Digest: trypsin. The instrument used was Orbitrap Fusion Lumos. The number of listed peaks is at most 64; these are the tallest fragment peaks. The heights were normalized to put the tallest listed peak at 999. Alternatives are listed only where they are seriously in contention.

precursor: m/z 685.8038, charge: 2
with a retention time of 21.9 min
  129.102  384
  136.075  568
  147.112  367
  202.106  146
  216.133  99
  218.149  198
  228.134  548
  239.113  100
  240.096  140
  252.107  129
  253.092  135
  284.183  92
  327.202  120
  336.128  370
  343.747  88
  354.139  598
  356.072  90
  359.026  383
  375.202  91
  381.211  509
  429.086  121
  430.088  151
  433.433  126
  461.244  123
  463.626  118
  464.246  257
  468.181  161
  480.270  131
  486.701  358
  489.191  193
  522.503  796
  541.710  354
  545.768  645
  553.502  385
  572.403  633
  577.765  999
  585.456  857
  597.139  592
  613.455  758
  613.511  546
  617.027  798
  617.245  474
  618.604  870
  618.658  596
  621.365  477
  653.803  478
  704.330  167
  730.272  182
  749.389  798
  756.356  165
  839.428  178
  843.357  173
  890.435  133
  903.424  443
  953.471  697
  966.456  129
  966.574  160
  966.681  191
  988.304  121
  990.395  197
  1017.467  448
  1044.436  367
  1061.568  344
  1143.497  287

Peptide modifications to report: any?
Affirmative: oxidation on M8.

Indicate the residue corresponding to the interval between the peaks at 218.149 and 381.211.
Here the gap is 163.062, a match for tyrosine (Y) with its residue mass of 163.063.

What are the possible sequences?
TDHNFDLM[+15.9949]YAK
P(correct): 0.99

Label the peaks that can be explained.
{"y1": 147.112, "y2": 218.149, "y3": 381.211, "y6": 756.356, "y7": 903.424, "y8": 1017.467, "y9 2+": 577.765, "b3": 354.139, "b4": 468.181, "b6": 730.272, "b7": 843.357, "b8": 990.395, "y1-H2O": 129.102, "y4-CH4SO": 464.246, "y7-CH4SO": 839.428, "y8-CH4SO": 953.471, "y9-CH4SO 2+": 545.768, "b3-H2O": 336.128, "precursor-CH4SO 2+": 653.803, "immonium Y": 136.075}

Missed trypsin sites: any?
Missed cleavages: none.